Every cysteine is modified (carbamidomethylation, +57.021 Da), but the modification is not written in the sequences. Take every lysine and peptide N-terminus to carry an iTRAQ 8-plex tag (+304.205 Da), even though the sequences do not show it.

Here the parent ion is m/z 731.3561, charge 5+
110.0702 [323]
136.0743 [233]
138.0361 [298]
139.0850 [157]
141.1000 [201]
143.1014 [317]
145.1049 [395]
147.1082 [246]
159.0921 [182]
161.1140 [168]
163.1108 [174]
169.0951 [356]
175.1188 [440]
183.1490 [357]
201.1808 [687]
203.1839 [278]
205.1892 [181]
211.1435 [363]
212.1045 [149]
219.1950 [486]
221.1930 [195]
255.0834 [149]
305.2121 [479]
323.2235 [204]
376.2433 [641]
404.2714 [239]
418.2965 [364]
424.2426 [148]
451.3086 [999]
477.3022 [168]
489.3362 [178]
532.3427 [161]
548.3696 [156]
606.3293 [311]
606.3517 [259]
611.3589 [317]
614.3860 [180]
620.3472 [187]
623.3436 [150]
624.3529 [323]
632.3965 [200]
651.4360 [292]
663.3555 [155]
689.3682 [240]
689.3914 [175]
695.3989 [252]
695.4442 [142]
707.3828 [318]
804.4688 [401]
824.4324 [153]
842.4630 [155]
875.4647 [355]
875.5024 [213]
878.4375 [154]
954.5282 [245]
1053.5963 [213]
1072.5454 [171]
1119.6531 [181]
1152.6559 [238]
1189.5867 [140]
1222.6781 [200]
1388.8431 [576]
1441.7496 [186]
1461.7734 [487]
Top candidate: ATETPALPLVNVNHEDDDESEDDFAQLAHR 90%
Formula: C148[13C]7H238N43[15N]O58
Error: +5.7 ppm
Explained intensity: 23%
Bonds covered: 9 of 29
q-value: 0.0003
Protein: TOM1-like protein (Ahy_A07g033859, A0A445CAC1)
Order taken from the database: P5-A6, L7-D23, Q26-H29
Fragment matches: 110.0702 -> imm(H); 175.1188 -> y1; 305.2121 -> whole tag; 376.2433 -> b1; 477.3022 -> b2; 606.3293 -> b3; 624.3529 -> y5; 689.3682 -> b4-H2O; 695.3989 -> y6; 707.3828 -> b4; 842.4630 -> y7; 875.4647 -> b6

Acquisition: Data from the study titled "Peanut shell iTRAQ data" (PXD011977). The sample was prepared from Arachis hypogaea. Sample details: run type: fraction series; material: shell; extract: high-pH reversed-phase peptide fraction; itraq channels: mixed treatment conditions. Enzyme used for proteolysis: trypsin. Acquisition instrument: TripleTOF 5600.